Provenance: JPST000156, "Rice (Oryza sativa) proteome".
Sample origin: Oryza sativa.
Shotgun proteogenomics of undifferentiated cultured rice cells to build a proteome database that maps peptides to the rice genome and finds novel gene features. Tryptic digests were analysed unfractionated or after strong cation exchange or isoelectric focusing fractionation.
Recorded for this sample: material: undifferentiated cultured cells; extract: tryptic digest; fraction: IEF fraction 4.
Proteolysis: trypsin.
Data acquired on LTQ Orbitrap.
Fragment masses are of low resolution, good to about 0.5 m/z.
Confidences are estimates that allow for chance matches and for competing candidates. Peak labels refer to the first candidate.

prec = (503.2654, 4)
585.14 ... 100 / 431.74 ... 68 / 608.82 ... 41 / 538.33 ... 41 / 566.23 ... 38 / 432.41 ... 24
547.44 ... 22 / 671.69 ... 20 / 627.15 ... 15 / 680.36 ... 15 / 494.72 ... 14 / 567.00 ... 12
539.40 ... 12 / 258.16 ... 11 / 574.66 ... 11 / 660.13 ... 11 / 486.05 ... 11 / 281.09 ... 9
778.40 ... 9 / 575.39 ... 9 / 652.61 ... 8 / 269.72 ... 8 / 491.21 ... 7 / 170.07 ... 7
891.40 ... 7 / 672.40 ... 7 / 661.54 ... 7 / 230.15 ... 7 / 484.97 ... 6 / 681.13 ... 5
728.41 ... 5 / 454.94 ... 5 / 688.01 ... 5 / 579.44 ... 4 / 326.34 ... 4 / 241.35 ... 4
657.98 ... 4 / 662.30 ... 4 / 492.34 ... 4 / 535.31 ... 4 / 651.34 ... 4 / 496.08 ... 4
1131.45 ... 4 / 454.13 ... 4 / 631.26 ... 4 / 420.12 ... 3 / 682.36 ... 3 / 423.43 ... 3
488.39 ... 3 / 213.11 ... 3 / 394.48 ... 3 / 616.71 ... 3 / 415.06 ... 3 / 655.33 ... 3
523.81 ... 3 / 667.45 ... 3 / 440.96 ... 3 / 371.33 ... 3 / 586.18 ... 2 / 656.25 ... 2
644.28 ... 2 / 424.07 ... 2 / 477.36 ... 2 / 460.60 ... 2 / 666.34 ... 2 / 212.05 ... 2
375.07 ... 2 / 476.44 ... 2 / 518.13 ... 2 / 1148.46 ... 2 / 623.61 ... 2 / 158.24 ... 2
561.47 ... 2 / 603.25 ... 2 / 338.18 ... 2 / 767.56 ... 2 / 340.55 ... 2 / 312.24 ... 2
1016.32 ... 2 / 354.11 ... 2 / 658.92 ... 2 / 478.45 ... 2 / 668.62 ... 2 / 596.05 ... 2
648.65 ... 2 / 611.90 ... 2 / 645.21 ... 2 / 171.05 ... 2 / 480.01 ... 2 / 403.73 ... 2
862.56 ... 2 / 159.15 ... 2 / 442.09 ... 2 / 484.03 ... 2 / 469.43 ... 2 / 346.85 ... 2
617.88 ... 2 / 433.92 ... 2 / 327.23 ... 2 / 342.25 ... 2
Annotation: y4 (538.33), y5 +L (651.34), y7++ +PN (431.74), y13++ (660.13), y14+++ +H (486.05), y16+++ +AI (547.44), y17+++ +I (585.14), y18+++ +A (608.82), b2 +WA (258.16), b3 +I (371.33), b12 (1148.46), b12++ (574.66), b14++ +PN (680.36), a2 (230.15), a8 (778.40), b12-H2O++ or b12-NH3++ (566.23), b14-H2O++ or b14-NH3++ (671.69), y4 M+1 (539.40)
Shortlist:
1. WAIAIHGGAGVDPNLPEHR 0.99
Elemental formula: C90H136N28O25 | Calculated monoisotopic mass: 2009.0231 Da | Intensity explained: 57% | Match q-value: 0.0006 | Measured neutral mass: 2009.032 Da